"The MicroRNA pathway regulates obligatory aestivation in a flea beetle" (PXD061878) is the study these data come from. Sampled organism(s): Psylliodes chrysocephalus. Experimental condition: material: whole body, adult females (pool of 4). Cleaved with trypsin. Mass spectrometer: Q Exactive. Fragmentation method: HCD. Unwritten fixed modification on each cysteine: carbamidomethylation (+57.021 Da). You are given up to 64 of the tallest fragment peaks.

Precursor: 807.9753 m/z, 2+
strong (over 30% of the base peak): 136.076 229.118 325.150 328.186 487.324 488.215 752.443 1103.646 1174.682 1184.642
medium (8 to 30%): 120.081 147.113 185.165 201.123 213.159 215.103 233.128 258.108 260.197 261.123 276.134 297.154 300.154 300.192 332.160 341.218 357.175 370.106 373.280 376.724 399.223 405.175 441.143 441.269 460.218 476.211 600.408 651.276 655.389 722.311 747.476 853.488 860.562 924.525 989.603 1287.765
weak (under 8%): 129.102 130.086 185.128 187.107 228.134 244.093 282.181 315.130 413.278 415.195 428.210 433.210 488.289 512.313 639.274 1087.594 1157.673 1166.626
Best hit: LDVLANELFINLLK (almost certain)
PTMs: none | Elemental formula: C76H127N17O21 | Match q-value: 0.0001 | Precursor neutral mass: 1613.936 Da | Order not fixed by the main ion series: L1-D2
Annotation: 328.186 -> b3; 229.118 -> b2; 1174.682 -> y10; 1103.646 -> y9; 487.324 -> y4; 747.476 -> y6; 860.562 -> y7; 399.223 -> internal-DVLA; 1287.765 -> y11; 600.408 -> y5; 185.165 -> internal-VL-CO; 120.081 -> imm F; 147.113 -> y1; 989.603 -> y8; 213.159 -> internal-VL; 260.197 -> y2; 201.123 -> a2; 300.192 -> a3; 441.269 -> b4; 215.103 -> internal-DV; 341.218 -> internal-INL; 373.280 -> y3; 357.175 -> internal-NEL; 129.102 -> y1-H2O; 512.313 -> b5; 185.128 -> internal-LA; 130.086 -> y1-NH3; 228.134 -> internal-IN; 428.210 -> internal-LANE; 244.093 -> internal-NE; 187.107 -> internal-DV-CO; 488.289 -> internal-LFIN; 413.278 -> a4; 315.130 -> internal-ANE